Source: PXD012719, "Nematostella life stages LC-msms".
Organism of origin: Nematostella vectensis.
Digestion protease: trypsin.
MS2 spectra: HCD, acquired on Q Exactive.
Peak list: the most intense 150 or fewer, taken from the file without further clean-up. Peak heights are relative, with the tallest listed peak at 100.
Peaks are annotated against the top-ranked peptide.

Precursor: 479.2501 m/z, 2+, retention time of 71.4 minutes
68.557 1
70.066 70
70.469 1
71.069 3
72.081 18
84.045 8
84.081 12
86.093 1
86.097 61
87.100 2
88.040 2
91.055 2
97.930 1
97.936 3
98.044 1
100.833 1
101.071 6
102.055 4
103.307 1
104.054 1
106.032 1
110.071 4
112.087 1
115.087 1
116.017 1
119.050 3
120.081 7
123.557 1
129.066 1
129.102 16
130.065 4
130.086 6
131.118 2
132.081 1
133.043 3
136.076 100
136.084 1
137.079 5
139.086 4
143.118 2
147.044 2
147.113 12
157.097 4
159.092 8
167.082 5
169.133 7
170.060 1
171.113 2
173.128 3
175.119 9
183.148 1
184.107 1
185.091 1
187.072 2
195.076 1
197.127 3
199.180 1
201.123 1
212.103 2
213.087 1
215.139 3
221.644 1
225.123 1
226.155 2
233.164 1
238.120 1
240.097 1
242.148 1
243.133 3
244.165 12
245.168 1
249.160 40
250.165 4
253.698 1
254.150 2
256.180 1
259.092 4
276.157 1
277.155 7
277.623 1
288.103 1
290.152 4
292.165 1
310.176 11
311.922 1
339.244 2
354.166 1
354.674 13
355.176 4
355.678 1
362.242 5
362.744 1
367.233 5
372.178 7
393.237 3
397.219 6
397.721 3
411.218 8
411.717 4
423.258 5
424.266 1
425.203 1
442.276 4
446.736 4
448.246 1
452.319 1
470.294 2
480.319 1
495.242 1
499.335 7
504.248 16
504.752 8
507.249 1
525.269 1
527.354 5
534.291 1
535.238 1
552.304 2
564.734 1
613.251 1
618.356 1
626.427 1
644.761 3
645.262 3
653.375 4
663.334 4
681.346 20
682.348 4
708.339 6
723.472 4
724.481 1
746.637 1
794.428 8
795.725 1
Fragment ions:
y1 147.113
y2 310.176
y3 423.258
y4 552.304
y5 681.346
y6 794.428
b2 277.155
b4 535.238
y1-H2O 129.102
y1-NH3 130.086
y2-H2O 292.165
y4-H2O 534.291
y5-H2O 663.334
a2 249.160
int LE-CO 215.139
int LE-H2O 225.123
int LE 243.133
int EE 259.092
int LEE-H2O 354.166
int LEE 372.178
immonium E-H2O 84.045
immonium K-NH3 84.081
immonium L/I 86.097
immonium E 102.055
immonium Y 136.076
immonium L/I+i 87.100
immonium Y+i 137.079
a2+i 250.165
y3+i 424.266
y5+i 682.348
Proposed sequence: YLEEIYK, probability 50% or YLEELYK, probability 50%
Mass alone cannot separate the I and L versions.
Observed mass: 956.486 Da